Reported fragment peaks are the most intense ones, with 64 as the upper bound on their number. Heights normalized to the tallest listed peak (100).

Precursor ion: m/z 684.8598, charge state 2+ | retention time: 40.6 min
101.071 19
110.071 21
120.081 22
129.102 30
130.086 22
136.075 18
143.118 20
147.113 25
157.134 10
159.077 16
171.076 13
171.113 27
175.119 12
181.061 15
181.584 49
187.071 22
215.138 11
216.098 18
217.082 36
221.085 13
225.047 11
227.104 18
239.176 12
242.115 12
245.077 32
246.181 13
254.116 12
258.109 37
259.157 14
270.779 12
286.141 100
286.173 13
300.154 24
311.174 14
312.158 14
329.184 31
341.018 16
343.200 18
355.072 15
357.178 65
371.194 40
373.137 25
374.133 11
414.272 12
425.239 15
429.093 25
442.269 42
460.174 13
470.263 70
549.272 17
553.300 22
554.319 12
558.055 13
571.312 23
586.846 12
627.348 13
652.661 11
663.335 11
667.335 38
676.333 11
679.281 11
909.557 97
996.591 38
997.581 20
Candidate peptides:
1. DEQSPELRPAVK - almost certain, 99%
Precursor mass error: +0.4 ppm; Explained intensity: 26%; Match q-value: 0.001; Observed mass: 1367.705 Da; Order not shown by the fragments: P5-R8, P9-A10
Identified fragments:
- 101.071: immonium Q
- 129.102: y1-H2O+
- 130.086: y1-NH3+
- 147.113: y1+
- 217.082: a2+
- 245.077: b2+
- 246.181: y2+
- 373.137: b3+
- 414.272: y4+
- 460.174: b4+
- 554.319: y10-NH3++
- 627.348: y11++
- 909.557: y8+
- 996.591: y9+

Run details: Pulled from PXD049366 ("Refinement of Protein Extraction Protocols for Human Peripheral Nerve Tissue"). The sample comes from Homo sapiens. Cleaved with trypsin. The fragmentation method was HCD, and the measurements were made on Orbitrap Eclipse.